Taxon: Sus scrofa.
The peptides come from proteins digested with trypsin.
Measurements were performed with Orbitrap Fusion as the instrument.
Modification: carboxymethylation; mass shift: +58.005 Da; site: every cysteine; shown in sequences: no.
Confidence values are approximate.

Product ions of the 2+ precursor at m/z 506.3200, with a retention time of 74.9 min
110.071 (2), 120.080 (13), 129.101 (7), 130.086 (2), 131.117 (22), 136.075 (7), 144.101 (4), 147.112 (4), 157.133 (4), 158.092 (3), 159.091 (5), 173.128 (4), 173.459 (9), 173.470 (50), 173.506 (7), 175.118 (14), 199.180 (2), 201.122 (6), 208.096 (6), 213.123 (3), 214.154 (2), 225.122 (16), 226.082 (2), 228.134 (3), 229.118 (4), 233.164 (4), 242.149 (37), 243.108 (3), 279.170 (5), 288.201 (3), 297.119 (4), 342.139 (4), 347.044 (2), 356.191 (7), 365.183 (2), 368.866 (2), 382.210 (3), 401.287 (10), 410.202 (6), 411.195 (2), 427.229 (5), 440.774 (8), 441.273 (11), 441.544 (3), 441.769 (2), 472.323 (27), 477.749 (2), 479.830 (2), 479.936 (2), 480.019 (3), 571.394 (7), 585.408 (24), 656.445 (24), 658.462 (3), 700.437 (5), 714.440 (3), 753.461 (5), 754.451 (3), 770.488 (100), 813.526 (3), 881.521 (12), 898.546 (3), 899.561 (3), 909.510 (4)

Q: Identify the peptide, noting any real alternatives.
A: LQNALALLR
How sure: 99%

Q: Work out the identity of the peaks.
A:
158.092	y1-NH3
175.118	y1
214.154	a2
225.122	b2-NH3
242.149	b2
243.108	internal QN
288.201	y2
356.191	b3
401.287	y3
410.202	b4-NH3
427.229	b4
472.323	y4
585.408	y5
656.445	y6
753.461	y7-NH3
770.488	y7
881.521	y8-NH3
898.546	y8

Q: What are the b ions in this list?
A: b2, b3 and b4.